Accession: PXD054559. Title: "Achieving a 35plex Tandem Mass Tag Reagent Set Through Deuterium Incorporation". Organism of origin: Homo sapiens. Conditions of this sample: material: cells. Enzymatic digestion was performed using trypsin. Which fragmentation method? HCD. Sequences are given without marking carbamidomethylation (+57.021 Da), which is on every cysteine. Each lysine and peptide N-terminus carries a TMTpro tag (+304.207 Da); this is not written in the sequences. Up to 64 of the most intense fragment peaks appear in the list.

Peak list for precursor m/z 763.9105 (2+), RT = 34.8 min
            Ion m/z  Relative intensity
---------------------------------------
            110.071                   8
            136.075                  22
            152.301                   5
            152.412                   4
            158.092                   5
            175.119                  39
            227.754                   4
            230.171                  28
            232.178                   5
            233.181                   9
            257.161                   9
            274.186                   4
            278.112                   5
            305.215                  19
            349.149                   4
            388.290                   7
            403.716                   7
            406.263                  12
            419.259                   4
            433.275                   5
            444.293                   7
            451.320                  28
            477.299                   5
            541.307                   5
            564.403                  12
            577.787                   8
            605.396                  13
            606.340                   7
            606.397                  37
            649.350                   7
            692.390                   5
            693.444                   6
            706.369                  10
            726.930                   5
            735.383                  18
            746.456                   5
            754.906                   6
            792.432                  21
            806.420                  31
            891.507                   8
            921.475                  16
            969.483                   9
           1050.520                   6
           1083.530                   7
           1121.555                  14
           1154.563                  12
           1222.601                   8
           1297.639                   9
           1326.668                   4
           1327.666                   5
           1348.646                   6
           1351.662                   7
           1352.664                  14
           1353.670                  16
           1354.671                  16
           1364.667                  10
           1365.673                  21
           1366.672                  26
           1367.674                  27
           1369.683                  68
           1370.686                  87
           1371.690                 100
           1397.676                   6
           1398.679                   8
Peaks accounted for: 175.119 is y1, 274.186 is y2, 444.293 is y4, 792.432 is y7, 921.475 is y8, 1050.520 is y9, 1121.555 is y10, 406.263 is b1, 477.299 is b2, 606.340 is b3, 735.383 is b4, 806.420 is b5, 969.483 is b6, 1083.530 is b7, 1154.563 is b8, 158.092 is y1-NH3, 257.161 is y2-NH3, 541.307 is y5-NH3, 754.906 is parent-H2O 2+, 349.149 is internal-AYN, 136.075 is immonium Y, 305.215 is intact tag
Candidate peptides:
- TAEEAYNAVVR: 99%
Mods: only the fixed ones | Precursor error: +0.2 ppm | Share of listed intensity explained: 29% | From protein: Formin-like protein 3 (FMNL3, Q8IVF7) | Residues the ladder does not order: none